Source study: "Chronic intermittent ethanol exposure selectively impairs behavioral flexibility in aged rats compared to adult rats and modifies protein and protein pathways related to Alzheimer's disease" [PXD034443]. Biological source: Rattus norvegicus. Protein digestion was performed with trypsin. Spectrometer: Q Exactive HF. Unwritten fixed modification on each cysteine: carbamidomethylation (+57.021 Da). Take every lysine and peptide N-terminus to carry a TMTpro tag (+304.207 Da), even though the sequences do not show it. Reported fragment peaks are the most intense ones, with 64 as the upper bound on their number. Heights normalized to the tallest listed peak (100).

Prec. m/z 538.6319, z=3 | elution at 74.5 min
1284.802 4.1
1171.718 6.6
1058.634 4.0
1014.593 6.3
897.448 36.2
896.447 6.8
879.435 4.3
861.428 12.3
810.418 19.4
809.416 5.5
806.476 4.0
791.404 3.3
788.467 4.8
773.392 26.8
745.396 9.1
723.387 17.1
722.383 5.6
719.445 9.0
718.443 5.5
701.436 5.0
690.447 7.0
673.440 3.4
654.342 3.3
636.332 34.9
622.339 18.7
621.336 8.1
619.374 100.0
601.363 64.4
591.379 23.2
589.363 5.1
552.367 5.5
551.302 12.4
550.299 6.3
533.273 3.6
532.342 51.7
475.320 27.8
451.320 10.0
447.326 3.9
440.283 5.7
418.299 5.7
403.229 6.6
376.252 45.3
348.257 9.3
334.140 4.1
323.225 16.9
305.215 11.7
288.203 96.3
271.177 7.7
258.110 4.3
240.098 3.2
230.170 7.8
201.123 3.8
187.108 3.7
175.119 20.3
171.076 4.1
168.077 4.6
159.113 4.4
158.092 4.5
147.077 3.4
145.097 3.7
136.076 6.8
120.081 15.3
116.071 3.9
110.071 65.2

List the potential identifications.
AVGSVSSTAFDIR (confident)

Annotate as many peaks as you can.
{"imm F": 120.081, "y1-NH3": 158.092, "int(SV-CO)": 159.113, "y1": 175.119, "int(SV)": 187.108, "y2-NH3": 271.177, "y2": 288.203, "cleaved tag": 305.215, "int(AFD)": 334.140, "a1": 348.257, "b1": 376.252, "y3": 403.229, "a2": 447.326, "b2": 475.320, "b3": 532.342, "y4-NH3": 533.273, "y4": 550.299, "a4": 591.379, "b4-H2O": 601.363, "b4": 619.374, "y5": 621.336, "a5": 690.447, "b5": 718.443, "y6": 722.383, "y7-H2O": 791.404, "y7": 809.416, "y8": 896.447}

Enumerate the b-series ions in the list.
b1, b2, b3, b4 and b5.

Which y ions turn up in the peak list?
y1, y2, y3, y4, y5, y6, y7 and y8.

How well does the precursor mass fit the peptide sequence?
Since the calculated m/z is 538.6321, the error works out to -0.4 ppm.